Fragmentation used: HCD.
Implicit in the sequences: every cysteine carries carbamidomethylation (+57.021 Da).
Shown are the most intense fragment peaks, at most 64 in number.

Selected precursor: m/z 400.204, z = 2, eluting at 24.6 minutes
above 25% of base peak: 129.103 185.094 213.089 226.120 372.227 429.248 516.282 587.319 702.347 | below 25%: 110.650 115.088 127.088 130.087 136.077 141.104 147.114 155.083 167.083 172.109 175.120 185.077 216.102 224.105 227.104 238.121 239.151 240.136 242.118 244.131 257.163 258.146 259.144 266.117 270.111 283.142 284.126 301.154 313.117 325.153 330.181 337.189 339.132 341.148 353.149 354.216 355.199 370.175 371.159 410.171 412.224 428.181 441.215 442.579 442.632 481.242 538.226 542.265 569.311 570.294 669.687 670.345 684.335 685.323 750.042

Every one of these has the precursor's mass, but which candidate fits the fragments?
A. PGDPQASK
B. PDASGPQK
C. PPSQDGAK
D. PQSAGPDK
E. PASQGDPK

B, namely PDASGPQK. Count of matched b and y ions: 4 for A, 10 for B, 2 for C, 5 for D and 3 for E.

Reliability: 0.99
Ion assignments:
* 127.088 = internal GP-CO
* 129.103 = y1-H2O
* 130.087 = y1-NH3
* 147.114 = y1
* 155.083 = internal GP
* 185.094 = a2
* 213.089 = b2
* 216.102 = internal ASG
* 224.105 = internal SGP-H2O
* 226.120 = internal PQ
* 242.118 = internal SGP
* 257.163 = y2-H2O
* 258.146 = y2-NH3
* 266.117 = b3-H2O
* 283.142 = internal GPQ
* 284.126 = b3
* 353.149 = b4-H2O
* 354.216 = y3-H2O
* 355.199 = y3-NH3
* 370.175 = internal SGPQ
* 371.159 = b4
* 372.227 = y3
* 410.171 = b5-H2O
* 412.224 = y4-NH3
* 428.181 = b5
* 429.248 = y4
* 516.282 = y5
* 569.311 = y6-H2O
* 570.294 = y6-NH3
* 587.319 = y6
* 684.335 = y7-H2O
* 685.323 = y7-NH3
* 702.347 = y7